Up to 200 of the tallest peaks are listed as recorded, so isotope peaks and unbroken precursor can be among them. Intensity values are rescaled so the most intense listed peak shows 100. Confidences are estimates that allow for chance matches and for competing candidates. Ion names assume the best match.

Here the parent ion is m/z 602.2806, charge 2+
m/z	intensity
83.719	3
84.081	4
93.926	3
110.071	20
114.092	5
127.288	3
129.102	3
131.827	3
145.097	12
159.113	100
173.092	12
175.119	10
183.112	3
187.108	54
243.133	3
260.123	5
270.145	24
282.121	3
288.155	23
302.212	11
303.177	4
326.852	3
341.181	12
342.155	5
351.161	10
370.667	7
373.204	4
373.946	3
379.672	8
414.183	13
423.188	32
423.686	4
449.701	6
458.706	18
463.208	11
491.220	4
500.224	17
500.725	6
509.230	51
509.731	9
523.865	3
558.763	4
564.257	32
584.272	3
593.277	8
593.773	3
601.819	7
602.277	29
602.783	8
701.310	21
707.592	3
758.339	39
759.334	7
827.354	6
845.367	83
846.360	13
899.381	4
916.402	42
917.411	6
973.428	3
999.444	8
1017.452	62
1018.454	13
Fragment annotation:
175.12,y1 +R
303.18,y2 +Q
463.21,y3 +C[Carbamidomethyl]
564.26,y4 +T
701.31,y5 +H
351.16,y5^2
758.34,y6 +G
379.67,y6^2
845.37,y7 +S
423.19,y7^2
916.40,y8 +A
458.71,y8^2
1017.45,y9 +T
509.23,y9^2
558.76,y10^2 +V
187.11,b2 +SV
288.16,b3 +T
342.16,y5-H2O^2
370.67,y6-H2O^2
827.35,y7-H2O
414.18,y7-H2O^2
899.38,y8-NH3
449.70,y8-H2O^2
999.44,y9-H2O
500.22,y9-H2O^2
270.15,b3-H2O
341.18,b4-H2O
159.11,a2
593.28,parent-H2O^2
602.28,parent^2
145.10,TA-CO internal
173.09,TA internal
260.12,TAS internal
282.12,SGH internal
110.07,immonium H
423.69,y7^2 isotope
500.73,y9-H2O^2 isotope
509.73,y9^2 isotope
602.78,parent^2 isotope
917.41,y8 isotope
1018.45,y9 isotope
Proposed sequence: SVTASGHTC[Carbamidomethyl]QR (prob. 99%)
Calculated mass: 1202.5462 Da
Mass error: +0.4 ppm
Matched intensity: 90%
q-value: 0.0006
Precursor neutral mass: 1202.547 Da
Specificity: one end was not made by the enzyme
Residues the ladder does not order: none

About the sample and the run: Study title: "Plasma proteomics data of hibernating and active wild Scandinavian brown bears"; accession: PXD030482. Sample from Ursus arctos arctos. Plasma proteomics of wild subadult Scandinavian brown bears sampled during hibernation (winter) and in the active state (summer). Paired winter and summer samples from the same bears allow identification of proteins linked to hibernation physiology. Protein cleavage by trypsin. Precursors were fragmented using HCD; instrument: Q Exactive HF.